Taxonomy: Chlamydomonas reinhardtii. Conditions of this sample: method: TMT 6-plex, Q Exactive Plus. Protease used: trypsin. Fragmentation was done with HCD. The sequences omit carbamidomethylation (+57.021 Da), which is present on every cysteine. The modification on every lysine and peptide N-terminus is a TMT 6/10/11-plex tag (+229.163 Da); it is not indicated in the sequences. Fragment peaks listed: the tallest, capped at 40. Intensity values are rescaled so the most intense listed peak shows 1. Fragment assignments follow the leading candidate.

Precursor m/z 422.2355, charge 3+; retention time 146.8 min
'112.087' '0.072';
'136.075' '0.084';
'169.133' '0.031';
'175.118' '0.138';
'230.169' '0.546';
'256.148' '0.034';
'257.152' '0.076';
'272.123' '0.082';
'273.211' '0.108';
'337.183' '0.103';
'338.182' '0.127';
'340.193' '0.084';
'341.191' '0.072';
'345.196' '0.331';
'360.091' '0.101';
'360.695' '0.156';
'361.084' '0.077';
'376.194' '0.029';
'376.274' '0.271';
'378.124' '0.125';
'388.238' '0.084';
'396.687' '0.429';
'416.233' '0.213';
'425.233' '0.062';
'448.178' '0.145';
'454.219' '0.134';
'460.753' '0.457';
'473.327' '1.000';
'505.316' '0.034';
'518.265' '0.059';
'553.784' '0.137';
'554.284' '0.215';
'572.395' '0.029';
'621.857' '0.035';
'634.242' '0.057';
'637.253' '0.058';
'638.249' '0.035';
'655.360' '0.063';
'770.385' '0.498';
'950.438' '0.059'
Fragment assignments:
mz,ion
230.169,whole tag
341.191,y(4)²⁺
345.196,b(1)
376.274,y(1)
388.238,a(2)
416.233,b(2)
425.233,y(6)²⁺
460.753,y(7)²⁺
473.327,y(2)
655.360,b(5)
Sequence: DAPAADPK with a sodium ion in place of a proton (+21.982 Da); the site is not settled
P(correct): 0.90